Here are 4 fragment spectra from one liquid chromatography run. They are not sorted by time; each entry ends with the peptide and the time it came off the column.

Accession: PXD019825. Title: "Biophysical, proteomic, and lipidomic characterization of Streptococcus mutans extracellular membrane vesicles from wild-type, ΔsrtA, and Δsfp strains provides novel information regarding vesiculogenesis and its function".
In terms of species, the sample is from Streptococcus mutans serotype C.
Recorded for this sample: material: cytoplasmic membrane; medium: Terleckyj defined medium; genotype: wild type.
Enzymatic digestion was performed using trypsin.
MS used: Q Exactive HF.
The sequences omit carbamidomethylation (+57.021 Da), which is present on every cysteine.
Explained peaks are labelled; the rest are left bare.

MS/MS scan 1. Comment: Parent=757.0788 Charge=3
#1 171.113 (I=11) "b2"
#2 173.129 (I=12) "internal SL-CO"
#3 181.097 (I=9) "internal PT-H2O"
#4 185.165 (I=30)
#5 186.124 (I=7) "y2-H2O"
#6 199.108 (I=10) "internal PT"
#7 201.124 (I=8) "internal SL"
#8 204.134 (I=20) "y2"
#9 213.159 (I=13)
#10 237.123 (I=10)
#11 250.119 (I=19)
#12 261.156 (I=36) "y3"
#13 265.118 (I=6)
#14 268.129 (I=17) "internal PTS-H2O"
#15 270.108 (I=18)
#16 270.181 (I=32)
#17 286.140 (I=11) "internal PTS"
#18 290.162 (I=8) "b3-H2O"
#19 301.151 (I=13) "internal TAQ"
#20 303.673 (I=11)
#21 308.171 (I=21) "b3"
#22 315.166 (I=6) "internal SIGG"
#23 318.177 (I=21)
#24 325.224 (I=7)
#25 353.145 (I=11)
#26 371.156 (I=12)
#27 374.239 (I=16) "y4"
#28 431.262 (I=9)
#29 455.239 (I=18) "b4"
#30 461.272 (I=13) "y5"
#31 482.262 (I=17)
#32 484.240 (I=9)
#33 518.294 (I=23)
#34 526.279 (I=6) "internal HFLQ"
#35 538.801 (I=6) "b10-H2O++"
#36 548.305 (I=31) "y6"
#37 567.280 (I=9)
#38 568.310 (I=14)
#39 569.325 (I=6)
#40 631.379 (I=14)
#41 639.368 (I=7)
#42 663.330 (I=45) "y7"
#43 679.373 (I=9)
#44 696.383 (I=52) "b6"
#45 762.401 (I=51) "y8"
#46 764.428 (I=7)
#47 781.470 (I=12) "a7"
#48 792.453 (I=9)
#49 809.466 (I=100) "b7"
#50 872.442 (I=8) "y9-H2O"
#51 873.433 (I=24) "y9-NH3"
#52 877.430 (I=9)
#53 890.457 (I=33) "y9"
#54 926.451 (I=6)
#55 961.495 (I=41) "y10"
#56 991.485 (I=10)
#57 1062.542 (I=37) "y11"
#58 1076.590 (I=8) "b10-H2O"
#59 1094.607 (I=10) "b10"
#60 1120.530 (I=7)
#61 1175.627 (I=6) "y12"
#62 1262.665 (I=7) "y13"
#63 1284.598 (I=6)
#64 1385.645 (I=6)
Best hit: GIHFLQIPTSLTAQVDSSIGGK
Conf.: 0.99
Could also be: none
Elution time: 99.5 minutes

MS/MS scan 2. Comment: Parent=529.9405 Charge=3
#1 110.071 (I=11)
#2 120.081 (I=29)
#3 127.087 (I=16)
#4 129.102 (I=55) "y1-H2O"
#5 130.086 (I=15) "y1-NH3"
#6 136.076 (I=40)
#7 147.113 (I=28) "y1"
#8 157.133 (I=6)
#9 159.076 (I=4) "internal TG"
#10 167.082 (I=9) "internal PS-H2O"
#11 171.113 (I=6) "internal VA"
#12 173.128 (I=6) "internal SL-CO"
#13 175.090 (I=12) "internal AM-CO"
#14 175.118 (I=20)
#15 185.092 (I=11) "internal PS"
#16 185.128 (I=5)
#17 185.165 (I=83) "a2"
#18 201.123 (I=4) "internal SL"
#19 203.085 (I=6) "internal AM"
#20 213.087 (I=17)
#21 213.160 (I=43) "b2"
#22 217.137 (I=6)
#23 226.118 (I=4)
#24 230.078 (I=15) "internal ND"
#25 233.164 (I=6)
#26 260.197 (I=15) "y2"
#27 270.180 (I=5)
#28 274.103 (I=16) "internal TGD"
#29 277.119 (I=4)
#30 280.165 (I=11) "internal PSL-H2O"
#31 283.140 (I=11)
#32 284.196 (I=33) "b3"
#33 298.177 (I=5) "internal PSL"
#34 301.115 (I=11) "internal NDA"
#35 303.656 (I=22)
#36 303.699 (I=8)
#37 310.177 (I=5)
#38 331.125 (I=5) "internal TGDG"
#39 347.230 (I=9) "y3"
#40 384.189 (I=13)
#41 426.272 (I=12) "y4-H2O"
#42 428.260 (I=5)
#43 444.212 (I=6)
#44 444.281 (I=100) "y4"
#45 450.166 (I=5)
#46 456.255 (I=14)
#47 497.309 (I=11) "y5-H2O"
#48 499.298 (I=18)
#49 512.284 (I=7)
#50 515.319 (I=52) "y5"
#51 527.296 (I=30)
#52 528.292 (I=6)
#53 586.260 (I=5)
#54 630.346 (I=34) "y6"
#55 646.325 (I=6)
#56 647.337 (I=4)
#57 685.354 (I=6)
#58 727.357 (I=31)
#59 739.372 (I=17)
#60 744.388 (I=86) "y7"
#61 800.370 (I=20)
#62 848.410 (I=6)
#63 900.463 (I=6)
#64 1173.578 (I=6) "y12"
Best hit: IVAMTGDGVNDAPSLK
Conf.: 0.99
Could also be: none
Elution time: 55.7 minutes

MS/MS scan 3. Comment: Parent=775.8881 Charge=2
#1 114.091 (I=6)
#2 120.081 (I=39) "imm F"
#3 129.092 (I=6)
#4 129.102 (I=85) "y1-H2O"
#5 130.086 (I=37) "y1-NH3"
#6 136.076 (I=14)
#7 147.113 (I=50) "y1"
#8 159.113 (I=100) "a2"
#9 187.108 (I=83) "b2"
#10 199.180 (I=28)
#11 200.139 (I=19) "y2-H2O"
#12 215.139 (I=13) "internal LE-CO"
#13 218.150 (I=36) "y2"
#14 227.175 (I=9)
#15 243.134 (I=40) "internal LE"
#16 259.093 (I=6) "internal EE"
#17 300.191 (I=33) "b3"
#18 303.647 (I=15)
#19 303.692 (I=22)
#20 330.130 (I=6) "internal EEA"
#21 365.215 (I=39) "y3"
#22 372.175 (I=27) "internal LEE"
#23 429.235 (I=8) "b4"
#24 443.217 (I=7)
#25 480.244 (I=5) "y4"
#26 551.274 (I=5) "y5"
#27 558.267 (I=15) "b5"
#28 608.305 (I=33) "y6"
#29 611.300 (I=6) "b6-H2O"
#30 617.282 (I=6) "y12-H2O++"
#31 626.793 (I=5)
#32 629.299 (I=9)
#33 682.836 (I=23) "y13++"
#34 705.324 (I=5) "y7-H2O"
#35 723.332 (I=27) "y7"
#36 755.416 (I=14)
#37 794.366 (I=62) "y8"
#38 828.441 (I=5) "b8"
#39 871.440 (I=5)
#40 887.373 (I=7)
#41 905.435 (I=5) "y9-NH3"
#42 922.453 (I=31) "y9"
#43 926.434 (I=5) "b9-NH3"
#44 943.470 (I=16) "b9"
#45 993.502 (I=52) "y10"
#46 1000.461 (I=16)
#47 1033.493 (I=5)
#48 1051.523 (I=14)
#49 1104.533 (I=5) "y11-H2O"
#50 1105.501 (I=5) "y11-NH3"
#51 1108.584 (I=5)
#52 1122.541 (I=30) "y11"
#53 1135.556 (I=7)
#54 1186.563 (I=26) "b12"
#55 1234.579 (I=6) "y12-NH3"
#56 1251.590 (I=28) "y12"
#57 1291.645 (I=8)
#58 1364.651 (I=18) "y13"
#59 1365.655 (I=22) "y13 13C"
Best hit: SVLEEAKADGADFAK
Conf.: 0.99
Could also be: none
Elution time: 51.4 minutes

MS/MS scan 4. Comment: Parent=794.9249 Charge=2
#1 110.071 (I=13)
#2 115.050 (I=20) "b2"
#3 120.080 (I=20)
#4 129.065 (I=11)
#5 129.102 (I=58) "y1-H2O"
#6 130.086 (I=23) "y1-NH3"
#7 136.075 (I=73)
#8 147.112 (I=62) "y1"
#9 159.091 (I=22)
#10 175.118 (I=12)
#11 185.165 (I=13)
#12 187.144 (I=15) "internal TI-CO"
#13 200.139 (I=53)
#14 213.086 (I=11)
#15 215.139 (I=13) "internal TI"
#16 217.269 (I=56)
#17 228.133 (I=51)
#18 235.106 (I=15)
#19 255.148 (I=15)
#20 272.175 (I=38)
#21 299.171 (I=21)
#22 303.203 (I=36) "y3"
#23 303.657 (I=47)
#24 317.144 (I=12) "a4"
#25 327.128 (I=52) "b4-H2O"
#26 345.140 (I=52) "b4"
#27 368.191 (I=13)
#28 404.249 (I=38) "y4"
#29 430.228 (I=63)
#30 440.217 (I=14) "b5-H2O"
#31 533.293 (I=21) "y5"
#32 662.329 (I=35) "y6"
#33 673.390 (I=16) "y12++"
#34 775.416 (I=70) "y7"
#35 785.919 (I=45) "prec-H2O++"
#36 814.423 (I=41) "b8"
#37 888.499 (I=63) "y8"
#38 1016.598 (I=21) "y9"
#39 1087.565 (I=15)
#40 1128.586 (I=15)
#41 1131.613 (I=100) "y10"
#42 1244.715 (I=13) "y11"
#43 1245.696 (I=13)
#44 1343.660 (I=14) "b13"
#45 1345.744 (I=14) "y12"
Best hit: GGETIDKIIEETGVK
Conf.: 0.99
Could also be: none
Elution time: 69.7 minutes